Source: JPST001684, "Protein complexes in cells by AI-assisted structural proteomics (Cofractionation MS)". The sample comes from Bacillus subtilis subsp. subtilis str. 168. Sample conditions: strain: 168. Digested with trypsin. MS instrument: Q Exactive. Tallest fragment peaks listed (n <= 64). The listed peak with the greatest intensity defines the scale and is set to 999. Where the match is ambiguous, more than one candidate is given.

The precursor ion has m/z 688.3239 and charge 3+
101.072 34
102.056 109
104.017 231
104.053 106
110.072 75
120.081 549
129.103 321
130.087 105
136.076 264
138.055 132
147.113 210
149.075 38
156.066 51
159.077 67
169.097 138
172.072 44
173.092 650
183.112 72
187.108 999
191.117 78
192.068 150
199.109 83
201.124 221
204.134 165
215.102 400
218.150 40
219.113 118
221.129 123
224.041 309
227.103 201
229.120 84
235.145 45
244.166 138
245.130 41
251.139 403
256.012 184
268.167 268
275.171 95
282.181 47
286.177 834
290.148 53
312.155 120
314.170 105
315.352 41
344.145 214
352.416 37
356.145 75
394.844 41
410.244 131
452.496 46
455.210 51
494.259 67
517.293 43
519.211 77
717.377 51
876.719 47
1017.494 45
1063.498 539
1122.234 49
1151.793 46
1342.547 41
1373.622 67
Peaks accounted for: y1 at 147.11, y2 at 204.13, y3 at 275.17, y5 at 517.29, y7 at 717.38, y9 at 1017.49, b2 at 215.10, b3 at 344.15, y1-18 at 129.10, y1-17 at 130.09, a2 at 187.11, int. ELA at 314.17, int. PEE at 356.15, int. PEEY at 519.21, immonium E at 102.06, immonium H at 110.07, immonium F at 120.08, immonium Y at 136.08
Best candidate: DVEVTFPEEYHAEELAGK (prob. 90%)
Modified residues: none
Chemical formula: C92H135N21O33
Calculated monoisotopic mass: 2061.9531 Da
Matched intensity: 38%
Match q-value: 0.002
From protein: Trigger factor (tig, A0AAX3RSR3)
Protein's organism: Bacillus subtilis
Neutral mass: 2061.950 Da